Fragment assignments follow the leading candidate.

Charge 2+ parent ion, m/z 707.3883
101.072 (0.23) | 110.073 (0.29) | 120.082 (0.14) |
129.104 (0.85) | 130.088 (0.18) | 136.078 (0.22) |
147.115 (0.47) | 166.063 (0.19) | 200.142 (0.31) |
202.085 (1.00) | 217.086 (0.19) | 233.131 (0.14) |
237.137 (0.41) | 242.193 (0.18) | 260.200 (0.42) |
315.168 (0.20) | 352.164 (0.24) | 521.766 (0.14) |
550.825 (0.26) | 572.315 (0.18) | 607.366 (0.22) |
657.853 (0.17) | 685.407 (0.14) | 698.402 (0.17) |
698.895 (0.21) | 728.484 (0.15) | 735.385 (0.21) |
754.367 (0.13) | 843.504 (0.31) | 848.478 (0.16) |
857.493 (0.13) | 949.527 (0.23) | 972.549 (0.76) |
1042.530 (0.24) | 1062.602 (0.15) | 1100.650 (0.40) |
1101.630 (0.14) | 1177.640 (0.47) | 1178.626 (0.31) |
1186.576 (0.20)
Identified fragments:
mz,ion
735.385,y7
848.478,y8
949.527,y9
1062.602,y10
1177.640,y11
657.853,y12++
237.137,b2
352.164,b3
110.073,immonium H
120.082,immonium F
Rank 1: VHDLTIGVEFGAR, probability 99%
PTMs: none | Elemental formula: C63H100N18O19 | Error: +14.7 ppm | Backbone bonds with an ion: 6 of 12 | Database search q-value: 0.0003 | Cleavage: one end was not made by the enzyme | Stretches of unproven order: G7-R13

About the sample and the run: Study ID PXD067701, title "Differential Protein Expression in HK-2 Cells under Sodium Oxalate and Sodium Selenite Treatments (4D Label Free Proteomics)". Material from Homo sapiens was analysed. Conditions of this sample: strain: HK-2; material: cells; treatment: sodium oxalate. For digestion, trypsin was used. MS/MS on Q Exactive, fragmentation by HCD.